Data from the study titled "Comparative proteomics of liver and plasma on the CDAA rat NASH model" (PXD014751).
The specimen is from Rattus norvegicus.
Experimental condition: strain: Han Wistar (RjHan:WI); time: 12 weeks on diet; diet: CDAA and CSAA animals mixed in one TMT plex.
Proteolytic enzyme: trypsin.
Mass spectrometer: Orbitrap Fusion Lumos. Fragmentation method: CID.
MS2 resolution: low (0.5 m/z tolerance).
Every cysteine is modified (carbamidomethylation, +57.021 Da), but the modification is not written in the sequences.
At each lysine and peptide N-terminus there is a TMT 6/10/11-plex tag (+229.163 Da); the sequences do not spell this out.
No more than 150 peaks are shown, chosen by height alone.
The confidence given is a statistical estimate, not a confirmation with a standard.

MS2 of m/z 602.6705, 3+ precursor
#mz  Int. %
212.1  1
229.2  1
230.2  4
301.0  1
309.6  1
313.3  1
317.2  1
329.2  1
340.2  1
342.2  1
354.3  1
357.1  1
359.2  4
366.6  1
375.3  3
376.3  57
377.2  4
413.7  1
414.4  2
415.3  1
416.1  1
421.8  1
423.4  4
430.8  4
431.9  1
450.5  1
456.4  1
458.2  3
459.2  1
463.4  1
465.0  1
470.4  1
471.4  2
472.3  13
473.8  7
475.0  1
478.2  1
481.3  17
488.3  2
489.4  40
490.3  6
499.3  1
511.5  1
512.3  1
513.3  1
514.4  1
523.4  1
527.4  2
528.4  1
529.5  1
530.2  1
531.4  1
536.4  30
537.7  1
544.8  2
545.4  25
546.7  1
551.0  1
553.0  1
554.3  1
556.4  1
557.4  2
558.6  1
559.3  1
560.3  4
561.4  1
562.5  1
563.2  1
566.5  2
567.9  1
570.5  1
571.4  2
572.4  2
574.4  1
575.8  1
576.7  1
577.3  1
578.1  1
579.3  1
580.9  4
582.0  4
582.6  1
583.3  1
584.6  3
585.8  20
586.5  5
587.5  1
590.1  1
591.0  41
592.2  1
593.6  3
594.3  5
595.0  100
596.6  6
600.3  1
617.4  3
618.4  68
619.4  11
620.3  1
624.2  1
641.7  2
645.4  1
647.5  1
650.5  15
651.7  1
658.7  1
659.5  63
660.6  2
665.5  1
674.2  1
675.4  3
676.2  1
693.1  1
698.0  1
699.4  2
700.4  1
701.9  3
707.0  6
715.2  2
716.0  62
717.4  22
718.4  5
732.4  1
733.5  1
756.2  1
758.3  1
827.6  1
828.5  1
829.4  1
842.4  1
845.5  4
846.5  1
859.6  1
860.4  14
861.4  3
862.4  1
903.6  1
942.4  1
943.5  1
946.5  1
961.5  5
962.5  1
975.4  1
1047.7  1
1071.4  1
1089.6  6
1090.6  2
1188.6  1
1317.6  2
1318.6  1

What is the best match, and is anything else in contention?
STAADGQTQVEIK
Probability: 99%
Not ruled out: none

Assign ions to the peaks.
y1 376.3, y1 13C 377.2, y5^2+ 423.4, b7^2+ 430.8, y2-NH3 or b8-H2O^2+ 472.3, y6^2+ 473.8, b8^2+ 481.3, y2 489.4, y2 13C 490.3, b9-H2O^2+ 536.4, b9^2+ 545.4, b4 560.3, b4 13C 561.4, b10-H2O^2+ 585.8, b10^2+ 595.0, y3 618.4, y3 13C 619.4, b11-H2O^2+ or y10-H2O^2+ 650.5, b11^2+ or y10^2+ 659.5, b5 675.4, b5 13C 676.2, b12-H2O^2+ 707.0, b12^2+ 716.0, y4 717.4, y4 13C 718.4, y5 845.5, y5 13C 846.5, b7 860.4, b7 13C 861.4, b8 961.5, b8 13C 962.5, b9 1089.6, b9 13C 1090.6

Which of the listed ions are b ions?
b4, b5, b7, b8, b9, b10 and b12.